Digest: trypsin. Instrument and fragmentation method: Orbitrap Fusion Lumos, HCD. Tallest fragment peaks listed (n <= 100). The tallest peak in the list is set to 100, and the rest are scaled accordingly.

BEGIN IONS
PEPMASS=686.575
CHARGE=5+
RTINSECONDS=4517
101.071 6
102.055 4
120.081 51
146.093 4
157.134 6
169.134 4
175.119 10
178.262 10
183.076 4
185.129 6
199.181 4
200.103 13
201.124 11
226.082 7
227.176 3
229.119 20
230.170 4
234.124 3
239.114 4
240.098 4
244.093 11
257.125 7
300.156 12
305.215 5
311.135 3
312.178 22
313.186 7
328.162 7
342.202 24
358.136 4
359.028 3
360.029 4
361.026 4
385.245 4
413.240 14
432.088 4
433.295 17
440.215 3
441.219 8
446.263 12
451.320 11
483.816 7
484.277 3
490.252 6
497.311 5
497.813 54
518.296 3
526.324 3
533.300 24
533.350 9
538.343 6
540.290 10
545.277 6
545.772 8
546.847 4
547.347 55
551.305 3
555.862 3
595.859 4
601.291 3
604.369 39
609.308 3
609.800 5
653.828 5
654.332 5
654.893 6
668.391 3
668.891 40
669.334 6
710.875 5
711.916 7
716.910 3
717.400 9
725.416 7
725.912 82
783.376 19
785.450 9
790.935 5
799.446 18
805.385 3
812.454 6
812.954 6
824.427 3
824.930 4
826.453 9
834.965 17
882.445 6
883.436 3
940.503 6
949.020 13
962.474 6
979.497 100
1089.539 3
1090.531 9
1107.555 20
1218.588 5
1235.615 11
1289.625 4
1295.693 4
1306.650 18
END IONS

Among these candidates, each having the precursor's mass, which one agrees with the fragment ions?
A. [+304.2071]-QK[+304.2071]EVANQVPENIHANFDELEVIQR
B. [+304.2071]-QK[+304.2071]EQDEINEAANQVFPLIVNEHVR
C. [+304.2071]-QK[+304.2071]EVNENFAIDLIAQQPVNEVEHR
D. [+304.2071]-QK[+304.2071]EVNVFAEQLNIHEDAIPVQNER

Option: C; peptide: [+304.2071]-QK[+304.2071]EVNENFAIDLIAQQPVNEVEHR.

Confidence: confident, 99%
Peak identities: immonium Q at 101.071 | immonium E at 102.055 | immonium F at 120.081 | internal AI-28 at 157.134 | y1 at 175.119 | internal AI at 185.129 | internal LI-28 at 199.181 | internal AQ at 200.103 | internal EV-28 at 201.124 | internal NE-18 at 226.082 | internal LI at 227.176 | internal EV at 229.119 | internal NE at 244.093 | internal QQ at 257.125 | internal AID at 300.156 | whole tag at 305.215 | y2 at 312.178 | internal IAQ at 313.186 | internal AQQ at 328.162 | internal IDL at 342.202 | internal NEN at 358.136 | internal AIDL at 413.240 | b2(2+) at 433.295 | internal PVNE at 440.215 | y3 at 441.219 | y8(2+) at 490.252 | b3(2+) at 497.813 | b4-18(2+) at 538.343 | y4 at 540.290 | y9-18(2+) at 545.277 | y9-17(2+) at 545.772 | b4(2+) at 547.347 | b5-17(2+) at 595.859 | b5(2+) at 604.369 | y10-18(2+) at 609.308 | y10-17(2+) at 609.800 | y11(2+) at 653.828 | y11(2+) 13C at 654.332 | b6(2+) at 668.891 | y5 at 669.334 | b7-18(2+) at 716.910 | b7-17(2+) at 717.400 | b7(2+) at 725.912 | y6 at 783.376 | b8-17(2+) at 790.935 | b8(2+) at 799.446 | y14(2+) at 824.427 | y14(2+) 13C at 824.930 | b9-17(2+) at 826.453 | b9(2+) at 834.965 | y7 at 882.445 | b11-17(2+) at 940.503 | b11(2+) at 949.020 | y8-17 at 962.474 | y8 at 979.497 | y9-18 at 1089.539 | y9-17 at 1090.531 | y9 at 1107.555 | y10-17 at 1218.588 | y10 at 1235.615 | y11-17 at 1289.625 | y11 at 1306.650